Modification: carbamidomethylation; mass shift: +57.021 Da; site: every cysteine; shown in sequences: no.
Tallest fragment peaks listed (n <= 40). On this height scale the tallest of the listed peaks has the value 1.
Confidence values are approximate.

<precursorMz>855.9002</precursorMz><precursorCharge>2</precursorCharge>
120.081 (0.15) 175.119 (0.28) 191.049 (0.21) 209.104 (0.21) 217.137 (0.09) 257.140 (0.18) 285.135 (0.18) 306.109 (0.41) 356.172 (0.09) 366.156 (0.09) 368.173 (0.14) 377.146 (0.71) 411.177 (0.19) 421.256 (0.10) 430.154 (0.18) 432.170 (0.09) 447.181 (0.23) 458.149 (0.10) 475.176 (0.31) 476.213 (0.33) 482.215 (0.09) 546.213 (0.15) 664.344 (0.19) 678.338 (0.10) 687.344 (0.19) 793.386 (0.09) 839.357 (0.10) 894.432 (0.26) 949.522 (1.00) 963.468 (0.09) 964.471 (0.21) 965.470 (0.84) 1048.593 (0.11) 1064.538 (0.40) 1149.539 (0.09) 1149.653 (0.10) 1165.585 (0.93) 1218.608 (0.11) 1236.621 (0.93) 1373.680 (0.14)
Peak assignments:
y1 +R	175.119
y3 +VF	421.256
y5 +NE	664.344
y6 +E	793.386
y7 +T	894.432
y8 +A	965.470
y9 +V	1064.538
y10 +T	1165.585
y11 +A	1236.621
y12 +H	1373.680
y12^2+	687.344
b1 +(carb)-M(ox)	191.049
b3 +FH	475.176
b4 +A	546.213
y11-H2O	1218.608
y12-H2O^2+	678.338
b3-CH4SO	411.177
b4-CH4SO	482.215
a3	447.181
internal HA	209.104
internal FH-CO	257.140
internal FH	285.135
internal FHA	356.172
immonium F	120.081
Candidate: (carb)-M(ox)FHATVATENEVFR - 0.99
Mods: carbamylation on the N-terminus and oxidation on M1
Calculated monoisotopic mass: 1709.7832 Da
Cleavages seen: 11 of 13
Taxon: Homo sapiens
Neutral mass: 1709.786 Da

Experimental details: Organism of origin: Homo sapiens. Conditions of this sample: clinical group: histologically normal; time: adult; material: CD4+ T cells; extract: basic reversed-phase peptide fractionation; method: basic reversed-phase fractionation, LTQ Orbitrap Elite; fraction: 11. The proteins underwent trypsin digestion. Fragmentation was carried out by HCD.